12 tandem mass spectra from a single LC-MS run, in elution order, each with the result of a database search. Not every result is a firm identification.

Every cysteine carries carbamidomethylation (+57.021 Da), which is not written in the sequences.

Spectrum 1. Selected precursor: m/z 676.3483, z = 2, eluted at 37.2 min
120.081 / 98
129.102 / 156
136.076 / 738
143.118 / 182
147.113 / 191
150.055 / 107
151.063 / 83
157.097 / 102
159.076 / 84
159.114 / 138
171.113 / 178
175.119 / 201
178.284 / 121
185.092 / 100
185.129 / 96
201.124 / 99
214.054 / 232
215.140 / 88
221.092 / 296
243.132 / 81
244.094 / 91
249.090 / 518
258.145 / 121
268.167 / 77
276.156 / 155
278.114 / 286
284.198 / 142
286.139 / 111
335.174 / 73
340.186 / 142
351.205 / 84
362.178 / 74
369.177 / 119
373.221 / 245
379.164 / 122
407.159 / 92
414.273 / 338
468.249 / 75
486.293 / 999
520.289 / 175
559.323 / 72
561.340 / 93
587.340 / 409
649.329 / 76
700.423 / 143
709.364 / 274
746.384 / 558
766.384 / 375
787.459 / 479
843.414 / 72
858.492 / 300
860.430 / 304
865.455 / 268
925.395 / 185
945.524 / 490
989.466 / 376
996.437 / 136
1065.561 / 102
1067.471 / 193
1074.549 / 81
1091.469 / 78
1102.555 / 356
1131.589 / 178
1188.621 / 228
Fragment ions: 147.113 y_1 +K, 276.156 y_2 +E, 486.293 y_4 +PL, 587.340 y_5 +T, 700.423 y_6 +I, 787.459 y_7 +S, 858.492 y_8 +A, 945.524 y_9 +S, 1131.589 y_11 +GE, 1188.621 y_12 +G, 221.092 b_2 +YG, 278.114 b_3 +G, 407.159 b_4 +E, 129.102 y_1-H2O, 258.145 y_2-H2O, 379.164 a_4, 244.094 internal GGE, 340.186 internal PLE, 136.076 imm(Y)
Peptide: YGGESASITPLEK (confidence 99%)
Calculated mass: 1350.6667 Da
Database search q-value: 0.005
Cleavage: one end was not made by the enzyme

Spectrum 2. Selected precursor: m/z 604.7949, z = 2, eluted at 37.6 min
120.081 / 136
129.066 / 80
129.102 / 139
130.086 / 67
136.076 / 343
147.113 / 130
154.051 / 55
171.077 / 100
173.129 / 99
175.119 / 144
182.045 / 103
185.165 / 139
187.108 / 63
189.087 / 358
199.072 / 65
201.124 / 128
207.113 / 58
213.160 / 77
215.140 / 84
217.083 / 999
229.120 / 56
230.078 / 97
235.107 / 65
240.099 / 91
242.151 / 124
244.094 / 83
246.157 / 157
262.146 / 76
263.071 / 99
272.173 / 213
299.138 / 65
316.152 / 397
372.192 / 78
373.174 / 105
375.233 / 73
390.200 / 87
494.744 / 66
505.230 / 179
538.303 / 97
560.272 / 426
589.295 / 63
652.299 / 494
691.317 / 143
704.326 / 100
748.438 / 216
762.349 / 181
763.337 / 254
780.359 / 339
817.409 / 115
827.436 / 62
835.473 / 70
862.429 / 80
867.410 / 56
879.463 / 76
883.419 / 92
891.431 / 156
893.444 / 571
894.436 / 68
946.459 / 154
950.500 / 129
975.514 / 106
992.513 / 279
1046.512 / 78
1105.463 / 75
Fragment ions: 147.113 y_1 +K, 390.200 y_3 +QN[+0.9840], 505.230 y_4 +D, 652.299 y_5 +F, 780.359 y_6 +Q, 893.444 y_7 +L, 992.513 y_8 +V, 217.083 b_2 +SE, 316.152 b_3 +V, 129.102 y_1-H2O, 130.086 y_1-NH3, 372.192 y_3-H2O, 373.174 y_3-NH3, 762.349 y_6-H2O, 763.337 y_6-NH3, 199.072 b_2-H2O, 189.087 a_2, 185.165 internal VL-CO, 201.124 internal EV-CO, 213.160 internal VL, 229.120 internal EV, 242.151 internal LQ, 244.094 internal DQ, 120.081 imm(F)
Peptide: SEVLQFDQN[+0.9840]K (confidence 98%)
Calculated mass: 1207.5721 Da
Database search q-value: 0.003

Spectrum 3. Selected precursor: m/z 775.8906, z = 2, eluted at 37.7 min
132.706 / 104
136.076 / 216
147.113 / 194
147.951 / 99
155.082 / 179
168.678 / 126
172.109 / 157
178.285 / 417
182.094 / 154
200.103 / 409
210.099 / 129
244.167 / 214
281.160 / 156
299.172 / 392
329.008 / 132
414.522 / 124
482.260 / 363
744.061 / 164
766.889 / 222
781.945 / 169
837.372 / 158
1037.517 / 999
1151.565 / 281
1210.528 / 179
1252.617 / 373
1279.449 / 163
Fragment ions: 147.113 y_1 +K, 482.260 y_4 +YAT, 1037.517 y_9, 1151.565 y_10 +N, 1252.617 y_11 +T, 200.103 b_2 +QA, 299.172 b_3 +V, 182.094 b_2-H2O, 281.160 b_3-H2O, 837.372 b_8-H2O, 172.109 a_2, 766.889 parent-H2O 2+, 136.076 imm(Y)
Peptide: QAVTNPEN[+0.9840]TLYATK (confidence 85%); or something unlisted (confidence 15%)
Calculated mass: 1549.7624 Da
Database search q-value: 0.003

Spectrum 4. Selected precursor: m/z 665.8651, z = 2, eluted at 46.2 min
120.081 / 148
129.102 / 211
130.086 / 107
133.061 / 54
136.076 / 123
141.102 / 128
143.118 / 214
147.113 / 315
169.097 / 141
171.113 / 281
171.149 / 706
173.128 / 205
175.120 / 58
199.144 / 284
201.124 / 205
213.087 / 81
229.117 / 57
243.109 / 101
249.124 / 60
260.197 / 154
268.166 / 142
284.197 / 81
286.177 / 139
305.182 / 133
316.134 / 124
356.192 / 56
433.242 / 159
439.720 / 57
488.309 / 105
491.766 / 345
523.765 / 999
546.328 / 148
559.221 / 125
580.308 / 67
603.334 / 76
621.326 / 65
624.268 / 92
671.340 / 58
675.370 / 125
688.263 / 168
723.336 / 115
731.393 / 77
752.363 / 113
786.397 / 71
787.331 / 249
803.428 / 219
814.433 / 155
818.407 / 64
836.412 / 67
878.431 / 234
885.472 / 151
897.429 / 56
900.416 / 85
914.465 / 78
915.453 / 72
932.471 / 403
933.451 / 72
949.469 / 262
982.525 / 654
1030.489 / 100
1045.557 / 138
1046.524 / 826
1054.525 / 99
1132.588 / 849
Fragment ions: 147.113 y_1 +K, 260.197 y_2 +L, 488.309 y_4 +EV, 603.334 y_5 +D, 731.393 y_6 +Q, 878.431 y_7 +M[+15.9949], 439.720 y_7 2+, 949.469 y_8 +A, 1046.524 y_9 +P, 523.765 y_9 2+, 580.308 y_10 2+ +I, 171.113 b_2 +GL, 284.197 b_3 +I, 129.102 y_1-H2O, 130.086 y_1-NH3, 814.433 y_7-CH4SO, 885.472 y_8-CH4SO, 982.525 y_9-CH4SO, 491.766 y_9-CH4SO 2+, 143.118 a_2, 316.134 internal PAM[+15.9949], 559.221 internal PAM[+15.9949]QD, 688.263 internal PAM[+15.9949]QDE
Peptide: GLIPAM[+15.9949]QDEVLK picked at isotope +1 (confidence 85%); or something unlisted (confidence 15%)
Calculated mass: 1328.7010 Da

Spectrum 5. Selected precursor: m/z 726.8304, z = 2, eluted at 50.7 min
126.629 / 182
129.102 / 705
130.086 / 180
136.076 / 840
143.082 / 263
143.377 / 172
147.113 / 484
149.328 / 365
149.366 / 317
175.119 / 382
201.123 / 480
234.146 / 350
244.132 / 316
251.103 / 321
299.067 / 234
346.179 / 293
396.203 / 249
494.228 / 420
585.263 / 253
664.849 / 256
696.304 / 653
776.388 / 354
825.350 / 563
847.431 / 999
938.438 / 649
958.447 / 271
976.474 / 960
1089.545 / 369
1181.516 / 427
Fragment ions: 147.113 y_1 +K, 234.146 y_2 +S, 494.228 y_4 +ME, 696.304 y_6 +AM, 825.350 y_7 +E, 938.438 y_8 +L, 1181.516 y_10 +NE, 143.082 b_2 +AA, 958.447 b_9, 129.102 y_1-H2O, 130.086 y_1-NH3
Peptide: AAQNELEAMMESK picked at isotope +1 (confidence 95%)
Calculated mass: 1450.6432 Da
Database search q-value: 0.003

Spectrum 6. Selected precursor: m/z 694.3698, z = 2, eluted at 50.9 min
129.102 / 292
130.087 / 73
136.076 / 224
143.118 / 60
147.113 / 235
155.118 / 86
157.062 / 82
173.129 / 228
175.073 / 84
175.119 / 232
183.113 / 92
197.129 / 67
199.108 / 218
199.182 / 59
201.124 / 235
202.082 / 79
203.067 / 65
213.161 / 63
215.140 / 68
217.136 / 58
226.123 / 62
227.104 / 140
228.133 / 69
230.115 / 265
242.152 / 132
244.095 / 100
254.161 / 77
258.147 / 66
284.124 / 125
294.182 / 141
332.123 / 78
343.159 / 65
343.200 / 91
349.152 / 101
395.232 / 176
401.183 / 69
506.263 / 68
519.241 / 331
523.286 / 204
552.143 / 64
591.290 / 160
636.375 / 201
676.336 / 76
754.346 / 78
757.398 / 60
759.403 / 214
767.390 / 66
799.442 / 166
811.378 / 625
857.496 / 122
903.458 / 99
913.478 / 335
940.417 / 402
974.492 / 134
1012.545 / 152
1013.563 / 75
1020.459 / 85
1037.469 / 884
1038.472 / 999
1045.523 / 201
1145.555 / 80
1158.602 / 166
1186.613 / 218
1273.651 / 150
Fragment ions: 147.113 y_1 +K, 294.182 y_2 +F, 395.232 y_3 +T, 523.286 y_4 +Q, 636.375 y_5 +L, 799.442 y_6 +Y, 913.478 y_7 +N, 1012.545 y_8 +V, 1186.613 y_10 +SS, 1273.651 y_11 +S, 201.124 b_2 +LS, 129.102 y_1-H2O, 130.087 y_1-NH3, 506.263 y_4-NH3, 183.113 b_2-H2O, 974.492 b_9-H2O, 173.129 a_2, 343.200 internal LQT, 136.076 imm(Y)
Peptide: LSSSVNYLQTFK picked at isotope +1 (confidence 99%)
Calculated mass: 1385.7191 Da
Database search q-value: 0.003

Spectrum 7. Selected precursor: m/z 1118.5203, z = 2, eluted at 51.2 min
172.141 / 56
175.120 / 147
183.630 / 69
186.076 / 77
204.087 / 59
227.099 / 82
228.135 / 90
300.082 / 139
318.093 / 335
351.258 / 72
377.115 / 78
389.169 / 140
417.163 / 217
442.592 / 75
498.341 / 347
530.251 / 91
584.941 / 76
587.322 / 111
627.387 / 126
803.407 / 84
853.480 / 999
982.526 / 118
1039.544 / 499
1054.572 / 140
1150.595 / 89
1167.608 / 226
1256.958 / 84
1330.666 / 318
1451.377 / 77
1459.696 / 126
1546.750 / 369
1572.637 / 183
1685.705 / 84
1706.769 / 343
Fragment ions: 175.120 y_1 +R, 498.341 y_4 +PII, 627.387 y_5 +E, 853.480 y_7 +PE, 982.526 y_8 +E, 1039.544 y_9 +G, 1167.608 y_10 +Q, 1330.666 y_11 +Y, 1459.696 y_12 +E, 1546.750 y_13 +S, 1706.769 y_14 +C, 318.093 b_3 +DSD, 417.163 b_4 +V, 530.251 b_5 +L, 300.082 b_3-H2O, 389.169 a_4, 377.115 internal CSE
Peptide: DSDVLCSEYQGEPEEPIIR (confidence 99%)
Calculated mass: 2235.0001 Da
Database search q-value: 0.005
Cleavage: one end was not made by the enzyme

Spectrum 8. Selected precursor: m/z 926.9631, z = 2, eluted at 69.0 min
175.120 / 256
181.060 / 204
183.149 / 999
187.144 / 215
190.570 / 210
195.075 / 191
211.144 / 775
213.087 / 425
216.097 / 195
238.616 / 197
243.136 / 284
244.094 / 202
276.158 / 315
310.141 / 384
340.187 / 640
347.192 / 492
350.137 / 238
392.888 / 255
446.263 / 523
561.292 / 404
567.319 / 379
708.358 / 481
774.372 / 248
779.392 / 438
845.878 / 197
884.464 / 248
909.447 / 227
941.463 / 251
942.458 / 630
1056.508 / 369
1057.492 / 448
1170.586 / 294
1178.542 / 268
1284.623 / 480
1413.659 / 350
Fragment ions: 276.158 y_2 +EK, 347.192 y_3 +A, 446.263 y_4 +V, 561.292 y_5 +D, 708.358 y_6 +F, 779.392 y_7 +A, 942.458 y_8 +Y, 1056.508 y_9 +N, 213.087 b_2-H2O, 310.141 b_3-H2O, 1057.492 b_9-NH3, 340.187 internal PLE, 567.319 internal PLENL
Peptide: ETPLENLNYAFDVAEK (confidence 99%)
Calculated mass: 1851.8891 Da
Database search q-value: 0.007

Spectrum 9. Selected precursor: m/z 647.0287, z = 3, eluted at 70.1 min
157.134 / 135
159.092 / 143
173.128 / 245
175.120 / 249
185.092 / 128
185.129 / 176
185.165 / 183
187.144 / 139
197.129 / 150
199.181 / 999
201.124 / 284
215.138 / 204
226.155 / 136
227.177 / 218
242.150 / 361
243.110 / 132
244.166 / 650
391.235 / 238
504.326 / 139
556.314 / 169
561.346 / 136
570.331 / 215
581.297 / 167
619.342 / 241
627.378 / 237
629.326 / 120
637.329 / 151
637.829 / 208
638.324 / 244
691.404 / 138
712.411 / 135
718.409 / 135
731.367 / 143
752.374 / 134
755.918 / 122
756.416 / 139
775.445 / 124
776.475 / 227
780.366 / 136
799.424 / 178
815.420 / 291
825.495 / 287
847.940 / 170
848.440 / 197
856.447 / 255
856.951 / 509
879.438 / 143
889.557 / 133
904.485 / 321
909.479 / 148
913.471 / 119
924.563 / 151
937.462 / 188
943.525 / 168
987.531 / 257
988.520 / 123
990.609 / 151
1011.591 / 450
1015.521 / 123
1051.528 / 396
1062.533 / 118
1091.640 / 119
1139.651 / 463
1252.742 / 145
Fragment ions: 556.314 y_6, 712.411 y_7 +R, 825.495 y_8 +I, 924.563 y_9 +V, 1011.591 y_10 +S, 1139.651 y_11 +Q, 570.331 y_11 2+, 1252.742 y_12 +I, 691.404 y_13 2+ +E, 755.918 y_14 2+ +E, 799.424 y_15 2+ +S, 856.951 y_16 2+ +N[+0.9840], 913.471 y_17 2+ +I, 227.177 b_2 +LI, 847.940 y_16-H2O 2+, 848.440 y_16-NH3 2+, 904.485 y_17-H2O 2+, 199.181 a_2, 756.416 y_14 2+ 13C
Peptide: LIN[+0.9840]SEEIQSVIRPAGPSK (confidence 50%); or LINSEEIQSVIRPAGPSK picked at isotope +1 (confidence 35%); or something unlisted (confidence 15%)
A deamidated peptide is hard to tell from a heavier isotope of the unmodified one.

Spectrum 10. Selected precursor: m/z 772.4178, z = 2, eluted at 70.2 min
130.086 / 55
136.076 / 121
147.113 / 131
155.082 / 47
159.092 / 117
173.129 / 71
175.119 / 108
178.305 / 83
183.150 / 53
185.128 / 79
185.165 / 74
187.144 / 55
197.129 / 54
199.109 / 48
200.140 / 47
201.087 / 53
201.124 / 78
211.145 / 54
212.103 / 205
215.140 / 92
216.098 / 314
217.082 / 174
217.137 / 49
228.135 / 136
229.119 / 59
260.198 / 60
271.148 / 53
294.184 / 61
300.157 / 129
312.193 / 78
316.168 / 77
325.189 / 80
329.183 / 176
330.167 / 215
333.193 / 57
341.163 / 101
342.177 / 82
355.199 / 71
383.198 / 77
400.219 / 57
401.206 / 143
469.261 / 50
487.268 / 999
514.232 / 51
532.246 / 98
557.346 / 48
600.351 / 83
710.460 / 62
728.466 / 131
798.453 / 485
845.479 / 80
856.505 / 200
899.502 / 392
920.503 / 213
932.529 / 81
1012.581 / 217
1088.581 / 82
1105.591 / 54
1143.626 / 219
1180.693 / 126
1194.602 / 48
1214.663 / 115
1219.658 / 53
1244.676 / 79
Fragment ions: 147.113 y_1 +K, 333.193 y_2 +W, 487.268 y_4 +PG, 600.351 y_5 +L, 798.453 y_7 +PT, 899.502 y_8 +T, 1012.581 y_9 +I, 1143.626 y_10 +M, 1214.663 y_11 +A, 217.082 b_2 +TN[+0.9840], 330.167 b_3 +L, 401.206 b_4 +A, 532.246 b_5 +M, 130.086 y_1-NH3, 316.168 y_2-NH3, 383.198 b_4-H2O, 514.232 b_5-H2O, 1194.602 b_12-NH3, 155.082 internal PG, 183.150 internal LP-CO, 185.128 internal LA, 187.144 internal IT-CO, 197.129 internal IT-H2O, 199.109 internal TP, 201.124 internal N[+0.9840]L-CO, 211.145 internal LP, 215.140 internal IT, 229.119 internal N[+0.9840]L, 294.184 internal ITP-H2O, 300.157 internal N[+0.9840]LA, 312.193 internal ITP, 341.163 internal PGW, 159.092 imm(W)
Peptide: TN[+0.9840]LAMITPTLPGWK (confidence 98%)
Calculated mass: 1542.8116 Da
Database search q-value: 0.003

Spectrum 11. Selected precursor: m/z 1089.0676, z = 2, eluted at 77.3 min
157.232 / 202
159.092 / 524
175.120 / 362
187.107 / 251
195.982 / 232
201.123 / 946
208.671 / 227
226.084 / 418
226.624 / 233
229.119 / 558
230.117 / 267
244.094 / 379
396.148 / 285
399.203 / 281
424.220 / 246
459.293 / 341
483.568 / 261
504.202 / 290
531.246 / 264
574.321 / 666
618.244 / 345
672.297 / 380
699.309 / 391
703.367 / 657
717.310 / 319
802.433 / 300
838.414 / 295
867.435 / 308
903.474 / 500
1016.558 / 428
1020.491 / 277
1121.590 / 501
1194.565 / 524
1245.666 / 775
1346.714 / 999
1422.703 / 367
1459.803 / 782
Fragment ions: 459.293 y_4, 574.321 y_5 +D, 703.367 y_6 +E, 802.433 y_7 +V, 903.474 y_8 +T, 1016.558 y_9 +I, 1245.666 y_11 +TQ, 1346.714 y_12 +T, 1459.803 y_13 +L, 504.202 b_4, 618.244 b_5 +N, 717.310 b_6 +V, 201.123 y_2-NH3, 699.309 b_6-H2O, 229.119 internal VE, 244.094 internal DQ, 159.092 imm(W)
Peptide: WTTDNVLTTQITVEDQIAK picked at isotope +1 (confidence 99%)
Calculated mass: 2175.1059 Da
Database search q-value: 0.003

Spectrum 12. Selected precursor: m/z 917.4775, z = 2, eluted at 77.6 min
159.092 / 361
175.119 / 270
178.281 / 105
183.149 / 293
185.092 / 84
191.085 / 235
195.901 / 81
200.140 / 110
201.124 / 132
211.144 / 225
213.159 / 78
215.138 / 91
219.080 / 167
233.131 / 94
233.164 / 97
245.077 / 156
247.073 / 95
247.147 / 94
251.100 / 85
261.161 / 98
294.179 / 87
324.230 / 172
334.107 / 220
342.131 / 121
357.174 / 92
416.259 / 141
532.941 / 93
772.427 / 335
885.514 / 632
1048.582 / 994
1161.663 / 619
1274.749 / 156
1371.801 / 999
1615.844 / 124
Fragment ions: 175.119 y_1 +R, 416.259 y_3 +LQ, 772.427 y_6 +Q[+0.9840]QV, 885.514 y_7 +L, 1048.582 y_8 +Y, 1161.663 y_9 +L, 1274.749 y_10 +I, 1371.801 y_11 +P, 247.073 b_2 +DM, 334.107 b_3 +S, 219.080 a_2, 183.149 internal PI-CO, 211.144 internal PI, 213.159 internal VL, 324.230 internal PIL, 357.174 internal Q[+0.9840]QV
Peptide: DMSEPILYLQ[+0.9840]QVLQR (confidence 50%); or DMSEPILYLQQ[+0.9840]VLQR (confidence 45%)
The fragments leave the site open.

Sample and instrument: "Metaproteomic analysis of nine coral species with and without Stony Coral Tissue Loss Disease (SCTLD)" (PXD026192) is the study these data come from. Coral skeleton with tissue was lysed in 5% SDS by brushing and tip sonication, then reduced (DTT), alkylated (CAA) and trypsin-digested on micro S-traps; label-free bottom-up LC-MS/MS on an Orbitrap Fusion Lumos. Sample conditions: organism: Diploria labyrinthiformis; material: coral nubbin (tissue with skeleton). The digesting enzyme was trypsin. Acquisition was done on Orbitrap Fusion Lumos.